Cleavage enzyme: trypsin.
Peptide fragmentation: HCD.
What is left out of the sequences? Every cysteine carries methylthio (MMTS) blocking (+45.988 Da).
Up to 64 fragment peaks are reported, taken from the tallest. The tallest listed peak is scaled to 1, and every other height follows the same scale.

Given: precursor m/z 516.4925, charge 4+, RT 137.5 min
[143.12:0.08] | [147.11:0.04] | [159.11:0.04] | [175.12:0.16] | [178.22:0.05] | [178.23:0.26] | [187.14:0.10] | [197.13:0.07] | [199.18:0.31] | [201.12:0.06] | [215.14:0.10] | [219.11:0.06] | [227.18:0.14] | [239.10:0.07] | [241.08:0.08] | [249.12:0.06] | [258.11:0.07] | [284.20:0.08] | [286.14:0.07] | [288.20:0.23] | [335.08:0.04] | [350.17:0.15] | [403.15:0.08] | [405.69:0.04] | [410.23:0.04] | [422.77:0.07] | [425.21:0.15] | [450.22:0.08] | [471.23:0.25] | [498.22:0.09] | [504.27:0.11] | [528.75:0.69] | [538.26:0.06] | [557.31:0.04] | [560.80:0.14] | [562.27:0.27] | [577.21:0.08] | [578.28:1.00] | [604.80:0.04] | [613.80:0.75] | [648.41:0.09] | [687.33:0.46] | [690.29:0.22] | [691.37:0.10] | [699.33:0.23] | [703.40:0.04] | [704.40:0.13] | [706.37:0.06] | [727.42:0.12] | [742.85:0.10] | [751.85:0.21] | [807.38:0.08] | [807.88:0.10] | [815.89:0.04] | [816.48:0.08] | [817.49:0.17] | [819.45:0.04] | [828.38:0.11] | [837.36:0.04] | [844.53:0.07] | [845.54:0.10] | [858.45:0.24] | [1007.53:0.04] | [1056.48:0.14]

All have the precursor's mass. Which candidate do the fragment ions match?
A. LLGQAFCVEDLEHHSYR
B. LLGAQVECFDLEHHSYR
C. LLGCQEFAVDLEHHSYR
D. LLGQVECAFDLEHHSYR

The answer is C. The counts of b and y ions that match are 11 for A, 11 for B, 18 for C and 11 for D.

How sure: firm
Peak labels: 175.12 is y1; 425.21 is y3; 562.27 is y4; 699.33 is y5; 350.17 is y5 2+; 828.38 is y6; 471.23 is y7 2+; 1056.48 is y8; 528.75 is y8 2+; 578.28 is y9 2+; 613.80 is y10 2+; 687.33 is y11 2+; 751.85 is y12 2+; 815.89 is y13 2+; 227.18 is b2; 284.20 is b3; 690.29 is b6; 837.36 is b7; 405.69 is y6-H2O 2+; 604.80 is y10-H2O 2+; 742.85 is y12-H2O 2+; 807.38 is y13-NH3 2+; 199.18 is a2; 219.11 is internal-FA; 258.11 is internal-QE; 286.14 is internal-AVD; 335.08 is internal-GCQ; 807.88 is y13-NH3 2+ iso1